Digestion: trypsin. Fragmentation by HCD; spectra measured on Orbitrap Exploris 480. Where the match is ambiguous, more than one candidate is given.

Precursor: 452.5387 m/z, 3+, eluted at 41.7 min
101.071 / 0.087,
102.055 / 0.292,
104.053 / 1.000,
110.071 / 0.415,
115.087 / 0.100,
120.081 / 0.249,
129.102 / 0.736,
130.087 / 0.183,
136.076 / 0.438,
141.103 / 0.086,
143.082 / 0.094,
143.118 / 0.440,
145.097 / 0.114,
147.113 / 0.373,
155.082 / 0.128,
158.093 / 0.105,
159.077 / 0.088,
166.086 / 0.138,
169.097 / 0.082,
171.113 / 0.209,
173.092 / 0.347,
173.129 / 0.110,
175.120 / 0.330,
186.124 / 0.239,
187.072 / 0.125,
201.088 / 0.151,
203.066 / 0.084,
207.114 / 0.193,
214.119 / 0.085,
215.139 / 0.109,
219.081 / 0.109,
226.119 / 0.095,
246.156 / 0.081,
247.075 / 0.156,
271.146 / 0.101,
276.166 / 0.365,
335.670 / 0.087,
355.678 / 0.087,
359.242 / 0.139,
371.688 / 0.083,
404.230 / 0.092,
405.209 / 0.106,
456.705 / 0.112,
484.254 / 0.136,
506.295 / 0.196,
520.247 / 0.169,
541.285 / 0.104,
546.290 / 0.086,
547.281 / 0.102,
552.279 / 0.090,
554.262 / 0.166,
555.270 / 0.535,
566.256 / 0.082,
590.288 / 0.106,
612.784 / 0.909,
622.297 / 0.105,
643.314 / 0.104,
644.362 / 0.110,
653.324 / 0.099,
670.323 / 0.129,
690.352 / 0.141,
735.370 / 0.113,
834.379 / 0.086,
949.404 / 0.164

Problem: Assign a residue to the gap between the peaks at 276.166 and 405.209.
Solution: A difference of 129.043 is observed; it matches glutamate (E), residue mass 129.043.

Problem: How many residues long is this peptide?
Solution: Residue count: 11.

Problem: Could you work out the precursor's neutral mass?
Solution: 1354.594 Da, obtained as 3 × (m/z − 1.00728).

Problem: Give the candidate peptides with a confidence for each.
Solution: MDANRDTFETR
Probability: 99%
Alternatives: none

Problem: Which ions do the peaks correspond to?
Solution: 175.120 -> y(1)+, 276.166 -> y(2)+, 405.209 -> y(3)+, 552.279 -> y(4)+, 653.324 -> y(5)+, 555.270 -> y(9)++, 612.784 -> y(10)++, 247.075 -> b(2)+, 158.093 -> y(1)-NH3+, 219.081 -> a(2)+, 102.055 -> imm E, 104.053 -> imm M, 120.081 -> imm F

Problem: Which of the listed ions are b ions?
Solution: b2.

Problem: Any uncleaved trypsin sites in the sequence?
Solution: 1, namely after R5.

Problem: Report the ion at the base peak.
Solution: The ion observed at m/z 104.053 is imm M. It represents the immonium ion of methionine.